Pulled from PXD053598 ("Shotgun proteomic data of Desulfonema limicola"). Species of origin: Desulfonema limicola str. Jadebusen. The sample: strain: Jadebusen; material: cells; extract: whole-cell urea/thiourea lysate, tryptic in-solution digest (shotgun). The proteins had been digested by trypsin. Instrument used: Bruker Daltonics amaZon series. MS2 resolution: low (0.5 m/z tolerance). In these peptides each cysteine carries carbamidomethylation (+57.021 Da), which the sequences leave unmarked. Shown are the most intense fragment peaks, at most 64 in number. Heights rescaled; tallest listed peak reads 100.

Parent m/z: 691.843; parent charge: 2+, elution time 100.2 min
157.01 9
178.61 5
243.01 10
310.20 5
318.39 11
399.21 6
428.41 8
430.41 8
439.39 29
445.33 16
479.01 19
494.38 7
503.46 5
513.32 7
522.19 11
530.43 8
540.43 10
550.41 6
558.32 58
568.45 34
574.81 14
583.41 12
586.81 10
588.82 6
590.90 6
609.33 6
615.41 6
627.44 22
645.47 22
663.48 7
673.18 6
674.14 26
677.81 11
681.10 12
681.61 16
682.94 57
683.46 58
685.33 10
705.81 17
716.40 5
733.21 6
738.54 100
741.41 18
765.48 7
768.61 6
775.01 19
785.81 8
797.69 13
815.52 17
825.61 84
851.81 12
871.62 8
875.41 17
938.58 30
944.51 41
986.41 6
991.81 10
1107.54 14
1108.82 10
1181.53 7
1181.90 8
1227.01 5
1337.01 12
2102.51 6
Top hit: SDEILSGLEYEK
Est. probability: 0.99
Competing matches: none found
Modified residues: none
Chemical formula: C60H95N13O24
Monoisotopic mass: 1381.6613 Da
Bond coverage: 8 of 11
Taxon: Desulfonema limicola
Precursor neutral mass: 1381.671 Da
Order taken from the database: S1-D2, E3-I4, E11-K12
Peak assignments: 439.39 is y(3) | 568.45 is y(4) | 681.61 is y(5) | 738.54 is y(6) | 825.61 is y(7) | 938.58 is y(8) | 590.90 is y(10)²⁺ | 445.33 is b(4) | 558.32 is b(5) | 645.47 is b(6) | 815.52 is b(8) | 944.51 is b(9) | 1107.54 is b(10) | 550.41 is y(4)-H2O | 663.48 is y(5)-H2O | 428.41 is b(4)-NH3 | 540.43 is b(5)-H2O | 627.44 is b(6)-H2O | 797.69 is b(8)-H2O | 530.43 is a(5) | 682.94 is parent-H2O²⁺